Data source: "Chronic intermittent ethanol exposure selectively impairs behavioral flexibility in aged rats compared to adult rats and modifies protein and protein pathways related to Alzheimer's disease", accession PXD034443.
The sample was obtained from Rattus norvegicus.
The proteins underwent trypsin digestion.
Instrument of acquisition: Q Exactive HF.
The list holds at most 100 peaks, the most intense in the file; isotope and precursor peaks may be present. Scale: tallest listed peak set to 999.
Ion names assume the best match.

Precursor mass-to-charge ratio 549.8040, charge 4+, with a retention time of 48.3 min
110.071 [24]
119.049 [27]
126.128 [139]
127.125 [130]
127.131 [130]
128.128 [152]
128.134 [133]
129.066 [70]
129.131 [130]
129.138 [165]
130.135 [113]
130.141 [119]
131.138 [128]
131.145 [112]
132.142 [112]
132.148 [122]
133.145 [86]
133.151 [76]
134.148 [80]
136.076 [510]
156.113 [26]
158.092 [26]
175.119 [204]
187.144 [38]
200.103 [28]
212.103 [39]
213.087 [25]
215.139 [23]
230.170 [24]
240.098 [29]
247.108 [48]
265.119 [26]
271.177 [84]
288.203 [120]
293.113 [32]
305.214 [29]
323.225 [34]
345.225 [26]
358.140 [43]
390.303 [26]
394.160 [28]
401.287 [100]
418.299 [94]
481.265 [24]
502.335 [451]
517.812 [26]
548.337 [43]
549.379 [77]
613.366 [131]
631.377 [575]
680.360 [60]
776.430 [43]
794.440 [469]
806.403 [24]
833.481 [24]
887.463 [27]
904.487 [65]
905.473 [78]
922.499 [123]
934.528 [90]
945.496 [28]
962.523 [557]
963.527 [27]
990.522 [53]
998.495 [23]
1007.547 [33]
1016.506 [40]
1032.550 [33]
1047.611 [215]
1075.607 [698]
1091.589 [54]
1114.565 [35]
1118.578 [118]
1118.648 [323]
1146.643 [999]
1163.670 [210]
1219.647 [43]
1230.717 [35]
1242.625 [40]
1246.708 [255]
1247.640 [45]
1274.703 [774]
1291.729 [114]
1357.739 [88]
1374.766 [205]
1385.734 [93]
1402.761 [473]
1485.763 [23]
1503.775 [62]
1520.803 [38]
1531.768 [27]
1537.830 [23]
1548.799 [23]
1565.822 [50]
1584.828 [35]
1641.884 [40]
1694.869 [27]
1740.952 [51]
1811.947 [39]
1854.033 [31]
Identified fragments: y1 +R (175.119), y2 +L (288.203), y3 +I (401.287), y4 +T (502.335), y5 +E (631.377), y6 +Y (794.440), y7 +Q (922.499), b4 (833.481), b5 +E (962.523), b6 +L (1075.607), b7 +A (1146.643), b8 +Q (1274.703), b9 +Q (1402.761), b10 +Y (1565.822), b11 +E (1694.869), y1-NH3 (158.092), y2-NH3 (271.177), y5-H2O (613.366), y6-H2O (776.430), y7-H2O (904.487), y7-NH3 (905.473), y8-H2O (1032.550), b5-NH3 (945.496), b9-NH3 (1385.734), b10-NH3 (1548.799), a5 (934.528), a6 (1047.611), a7 (1118.648), a8 (1246.708), a9 (1374.766), a10 (1537.830), internal-TI-CO (187.144), internal-AQ (200.103), internal-TI (215.139), internal-YE-CO (265.119), internal-YE (293.113), internal-YET (394.160), immonium Y (136.076), tag ion (305.214), reporter ion (126.128), reporter ion (127.125), reporter ion (127.131), reporter ion (128.128), reporter ion (128.134), reporter ion (129.131), reporter ion (129.138), reporter ion (130.135), reporter ion (130.141), reporter ion (131.138), reporter ion (131.145), reporter ion (132.142), reporter ion (132.148), reporter ion (133.145), reporter ion (133.151), reporter ion (134.148), b5 13C (963.527)
ID: K[TMTpro]DREELAQQYETILR (98%)
Modifications: a TMTpro tag on K1
Error: -0.1 ppm
Bonds covered: 11 of 14
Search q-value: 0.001
Protein: Synaptic vesicle glycoprotein 2A (Sv2a, Q02563)
Precursor neutral mass: 2195.187 Da